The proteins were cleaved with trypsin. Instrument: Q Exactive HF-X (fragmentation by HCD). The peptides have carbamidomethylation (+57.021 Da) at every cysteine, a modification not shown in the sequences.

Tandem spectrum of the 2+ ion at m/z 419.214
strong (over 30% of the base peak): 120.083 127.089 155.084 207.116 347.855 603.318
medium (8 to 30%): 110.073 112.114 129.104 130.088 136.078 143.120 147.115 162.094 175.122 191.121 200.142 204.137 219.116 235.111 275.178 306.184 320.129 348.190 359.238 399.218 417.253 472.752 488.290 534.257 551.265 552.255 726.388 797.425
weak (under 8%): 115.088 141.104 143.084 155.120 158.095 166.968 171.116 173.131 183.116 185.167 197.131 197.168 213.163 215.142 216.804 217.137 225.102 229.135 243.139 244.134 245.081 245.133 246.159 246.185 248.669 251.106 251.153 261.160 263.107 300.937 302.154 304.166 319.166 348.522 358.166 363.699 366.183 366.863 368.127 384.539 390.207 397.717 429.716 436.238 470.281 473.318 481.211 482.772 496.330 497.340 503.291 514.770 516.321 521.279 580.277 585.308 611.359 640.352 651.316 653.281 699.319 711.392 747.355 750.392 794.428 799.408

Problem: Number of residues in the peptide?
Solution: 7 residues in total.

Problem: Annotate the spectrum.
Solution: [(120.083, "imm(F)"), (158.095, "y1-NH3"), (175.122, "y1"), (207.116, "a2"), (229.135, "y2-NH3"), (235.111, "b2"), (246.159, "y2"), (358.166, "DEL internal"), (470.281, "y4-H2O"), (488.290, "y4"), (585.308, "y5-H2O"), (603.318, "y5"), (750.392, "y6")]

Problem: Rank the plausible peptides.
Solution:
1. SFDELAR, probability 0.99
Likely interfering peptide: NIGIM[+15.9949]AHIDAGK (3+), giving y1 147.115, y2 204.137, y4 390.207, y5 503.291, y6 640.352, y7 711.392